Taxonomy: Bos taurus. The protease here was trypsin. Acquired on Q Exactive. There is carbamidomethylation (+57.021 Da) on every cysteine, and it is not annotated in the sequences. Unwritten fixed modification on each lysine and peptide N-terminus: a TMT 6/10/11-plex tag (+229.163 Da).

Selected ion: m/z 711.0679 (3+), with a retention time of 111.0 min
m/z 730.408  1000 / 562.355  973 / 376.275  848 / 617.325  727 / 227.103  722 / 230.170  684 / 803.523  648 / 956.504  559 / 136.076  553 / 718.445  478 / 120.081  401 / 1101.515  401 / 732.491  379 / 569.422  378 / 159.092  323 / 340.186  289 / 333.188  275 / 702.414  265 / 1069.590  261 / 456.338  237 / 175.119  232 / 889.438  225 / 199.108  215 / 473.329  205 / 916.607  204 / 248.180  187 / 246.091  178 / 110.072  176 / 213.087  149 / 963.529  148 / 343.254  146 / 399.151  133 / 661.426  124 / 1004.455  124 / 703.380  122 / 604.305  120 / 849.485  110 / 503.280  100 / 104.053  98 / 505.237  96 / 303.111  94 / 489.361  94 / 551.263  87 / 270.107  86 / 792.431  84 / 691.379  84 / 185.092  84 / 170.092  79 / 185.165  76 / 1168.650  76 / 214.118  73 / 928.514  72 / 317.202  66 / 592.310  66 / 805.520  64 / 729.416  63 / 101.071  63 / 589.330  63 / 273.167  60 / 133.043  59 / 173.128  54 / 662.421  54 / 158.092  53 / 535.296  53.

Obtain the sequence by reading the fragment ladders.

Taking the precursor at m/z 711.0679 with its charge of 3+, we get a neutral mass of 2130.182 Da.

y series, read from the C-terminus, starting from water plus a proton (19.018):
y1 376.275: +357.257 = K(+229.16)
y2 562.355: +186.080 = W
y3 661.426: +99.071 = V
y4 718.445: +57.019 = G
y5 849.485: +131.040 = M
y6 963.529: +114.044 = N
Subtracting the last y ion from MH+: 1167.66 = residues not identified by this step

b series, read from the N-terminus, starting from a proton (1.007):
b1 317.202: +316.195 = S with the terminal +229.16
b2 503.280: +186.078 = W
b3 617.325: +114.045 = N
b4 730.408: +113.083 = L/I
b6 956.504: +226.096 = maybe E + P; order not shown
b7 1069.590: +113.086 = L/I
b8 1168.650: +99.060 = V

So far the sequence reads SWNL<226.096>LVNMGVWK, with masses in place of the unread parts. L stands for leucine or isoleucine, which have the same mass.

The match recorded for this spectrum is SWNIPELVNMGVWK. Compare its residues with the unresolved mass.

- PE: calculated 226.095, observed 226.096
Calculated mass 2130.170 Da; observed 2130.182 Da.

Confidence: 99%
Peaks accounted for: 730.41 -> b4, 562.36 -> y2, 376.28 -> y1, 617.33 -> b3, 230.17 -> whole tag, 956.50 -> b6, 718.45 -> y4, 159.09 -> immonium W, 340.19 -> internal IPE, 702.41 -> a4, 1069.59 -> b7, 963.53 -> y6, 661.43 -> y3, 849.49 -> y5, 503.28 -> b2, 104.05 -> immonium M, 303.11 -> internal NMG, 1168.65 -> b8, 928.51 -> a6, 317.20 -> b1, 589.33 -> a3, 273.17 -> y2-NH3++